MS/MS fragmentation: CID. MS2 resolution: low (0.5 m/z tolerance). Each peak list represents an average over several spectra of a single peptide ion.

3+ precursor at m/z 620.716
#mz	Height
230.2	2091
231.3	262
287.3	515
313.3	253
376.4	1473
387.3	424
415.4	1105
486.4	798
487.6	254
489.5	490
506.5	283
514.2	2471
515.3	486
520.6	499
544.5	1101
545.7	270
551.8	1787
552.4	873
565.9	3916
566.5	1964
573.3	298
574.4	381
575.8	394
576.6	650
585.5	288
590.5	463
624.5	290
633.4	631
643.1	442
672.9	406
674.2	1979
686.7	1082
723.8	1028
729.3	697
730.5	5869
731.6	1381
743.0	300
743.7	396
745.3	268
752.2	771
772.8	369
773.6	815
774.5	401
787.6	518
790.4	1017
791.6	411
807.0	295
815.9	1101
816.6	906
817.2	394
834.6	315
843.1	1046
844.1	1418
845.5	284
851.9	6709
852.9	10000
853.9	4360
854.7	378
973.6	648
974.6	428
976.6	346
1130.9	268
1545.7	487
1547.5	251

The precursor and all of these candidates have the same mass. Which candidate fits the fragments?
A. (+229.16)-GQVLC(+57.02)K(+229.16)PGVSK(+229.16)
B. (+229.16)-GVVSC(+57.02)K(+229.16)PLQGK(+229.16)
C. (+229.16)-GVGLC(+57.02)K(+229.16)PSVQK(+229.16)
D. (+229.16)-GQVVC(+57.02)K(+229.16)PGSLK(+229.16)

Answer: D ((+229.16)-GQVVC(+57.02)K(+229.16)PGSLK(+229.16)).

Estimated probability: 99%
Ions assigned:
y(1)+: 376.4
y(2)+: 489.5
y(3)+: 576.6
y(4)+: 633.4
y(5)+: 730.5
y(6)++: 544.5
y(7)++: 624.5
y(8)++: 674.2
y(9)++: 723.8
y(10)++: 787.6
b(1)+: 287.3
b(2)+: 415.4
b(3)+: 514.2
b(5)+: 773.6
b(6)+: 1130.9
b(6)++: 565.9
b(8)++: 643.1
b(9)++: 686.7
b(10)++: 743.0
a(3)+: 486.4
a(4)+: 585.5
b(3)+ isotope: 515.3
y(5)+ isotope: 731.6
b(5)+ isotope: 774.5